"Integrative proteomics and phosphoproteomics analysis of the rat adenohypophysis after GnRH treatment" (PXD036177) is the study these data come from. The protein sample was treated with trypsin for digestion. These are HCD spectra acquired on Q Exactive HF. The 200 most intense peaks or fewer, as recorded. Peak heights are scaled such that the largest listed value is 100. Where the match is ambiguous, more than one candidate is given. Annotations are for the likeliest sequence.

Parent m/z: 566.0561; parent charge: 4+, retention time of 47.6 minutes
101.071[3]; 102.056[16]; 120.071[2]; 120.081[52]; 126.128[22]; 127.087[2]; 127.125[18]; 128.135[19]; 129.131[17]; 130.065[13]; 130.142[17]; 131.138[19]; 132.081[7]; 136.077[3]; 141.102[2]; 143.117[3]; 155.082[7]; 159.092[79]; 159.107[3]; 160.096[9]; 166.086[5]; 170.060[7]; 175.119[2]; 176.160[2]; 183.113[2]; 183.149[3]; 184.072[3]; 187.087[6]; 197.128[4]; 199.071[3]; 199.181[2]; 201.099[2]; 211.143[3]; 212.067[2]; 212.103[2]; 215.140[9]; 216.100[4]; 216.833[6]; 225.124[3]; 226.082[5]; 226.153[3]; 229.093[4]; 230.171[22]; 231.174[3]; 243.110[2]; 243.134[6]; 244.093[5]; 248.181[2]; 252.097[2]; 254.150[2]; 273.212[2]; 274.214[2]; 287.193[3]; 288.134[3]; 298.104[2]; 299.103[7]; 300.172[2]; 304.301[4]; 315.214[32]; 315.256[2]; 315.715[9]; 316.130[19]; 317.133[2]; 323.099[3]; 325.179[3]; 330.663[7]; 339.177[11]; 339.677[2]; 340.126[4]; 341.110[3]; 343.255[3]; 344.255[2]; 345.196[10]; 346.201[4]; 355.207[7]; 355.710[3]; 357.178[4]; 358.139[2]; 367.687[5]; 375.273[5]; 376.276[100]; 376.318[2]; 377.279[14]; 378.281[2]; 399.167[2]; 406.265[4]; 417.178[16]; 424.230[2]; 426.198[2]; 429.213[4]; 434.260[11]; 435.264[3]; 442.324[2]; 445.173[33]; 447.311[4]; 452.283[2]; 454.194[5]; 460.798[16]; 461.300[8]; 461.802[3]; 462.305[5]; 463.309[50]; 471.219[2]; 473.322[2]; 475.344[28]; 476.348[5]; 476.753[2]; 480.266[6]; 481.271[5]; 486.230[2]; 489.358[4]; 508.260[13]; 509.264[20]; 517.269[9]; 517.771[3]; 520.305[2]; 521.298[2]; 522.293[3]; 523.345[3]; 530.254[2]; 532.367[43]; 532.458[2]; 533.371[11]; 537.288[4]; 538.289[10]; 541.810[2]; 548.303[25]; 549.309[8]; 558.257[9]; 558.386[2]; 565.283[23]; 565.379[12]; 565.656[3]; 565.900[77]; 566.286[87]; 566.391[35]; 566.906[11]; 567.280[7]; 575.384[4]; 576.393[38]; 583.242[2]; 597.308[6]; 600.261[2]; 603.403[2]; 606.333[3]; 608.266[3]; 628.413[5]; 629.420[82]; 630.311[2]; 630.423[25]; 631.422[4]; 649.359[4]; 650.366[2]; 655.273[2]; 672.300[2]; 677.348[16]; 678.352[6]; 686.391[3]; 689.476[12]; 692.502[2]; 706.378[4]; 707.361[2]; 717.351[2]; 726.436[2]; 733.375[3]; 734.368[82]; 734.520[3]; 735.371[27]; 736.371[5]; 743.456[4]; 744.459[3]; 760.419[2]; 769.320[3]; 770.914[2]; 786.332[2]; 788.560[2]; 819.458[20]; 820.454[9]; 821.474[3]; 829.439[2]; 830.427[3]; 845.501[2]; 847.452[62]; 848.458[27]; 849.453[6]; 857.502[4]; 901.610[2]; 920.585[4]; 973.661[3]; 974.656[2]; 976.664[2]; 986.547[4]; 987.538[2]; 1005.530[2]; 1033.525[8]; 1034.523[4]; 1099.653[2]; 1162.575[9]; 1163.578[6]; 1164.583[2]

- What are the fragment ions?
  {"102.056": "E immonium", "120.081": "F immonium", "126.128": "tag reporter", "127.087": "int PG-CO", "127.125": "tag reporter", "128.135": "tag reporter", "129.131": "tag reporter", "130.142": "tag reporter", "131.138": "tag reporter", "155.082": "int PG", "159.092": "W immonium", "160.096": "W immonium M+1", "201.099": "int NN-CO", "212.103": "int NP", "215.140": "int EI-CO", "216.100": "int NE-CO", "225.124": "int EI-H2O", "226.082": "int NE-H2O", "229.093": "int NN", "230.171": "whole tag", "231.174": "whole tag M+1", "243.134": "int EI", "244.093": "int NE", "254.150": "int PGV", "287.193": "b1+", "288.134": "int WE-CO", "300.172": "int LW", "315.214": "y4++", "315.715": "y4++ M+1", "316.130": "int WE", "317.133": "int WE M+1", "340.126": "int ENN-H2O", "357.178": "int IEN", "358.139": "int ENN", "376.276": "y1+", "377.279": "y1+ M+1", "378.281": "y1+ M+2", "406.265": "a2+", "429.213": "int LWE", "434.260": "b2+", "435.264": "b2+ M+1", "471.219": "int IENN", "475.344": "y2+", "476.348": "y2+ M+1", "520.305": "a3+", "532.367": "y3+", "533.371": "y3+ M+1", "541.810": "y8-NH3++", "548.303": "b3+", "549.309": "b3+ M+1", "558.257": "int WEIE", "606.333": "y9-NH3++", "629.420": "y4+", "630.423": "y4+ M+1", "631.422": "y4+ M+2", "677.348": "b4+", "678.352": "b4+ M+1", "726.436": "y5-NH3+", "734.368": "b5+", "735.371": "b5+ M+1", "736.371": "b5+ M+2", "743.456": "y5+", "744.459": "y5+ M+1", "819.458": "a6+", "820.454": "a6+ M+1", "829.439": "b6-H2O+", "830.427": "b6-NH3+", "847.452": "b6+", "848.458": "b6+ M+1", "857.502": "y6+", "986.547": "y7+", "1005.530": "a7+", "1033.525": "b7+", "1034.523": "b7+ M+1", "1162.575": "b8+", "1163.578": "b8+ M+1", "1164.583": "b8+ M+2"}

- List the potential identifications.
  (tmt)-GFNEGLWEIENNPGVK(tmt)
Probability correct: 99%

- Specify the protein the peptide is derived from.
  Hepatoma-derived growth factor-related protein 3 (Hdgfl3, Q923W4), residues 80 to 95.

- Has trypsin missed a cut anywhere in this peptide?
  No site was missed.

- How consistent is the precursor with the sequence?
  Calc. m/z 566.0546, error +2.6 ppm.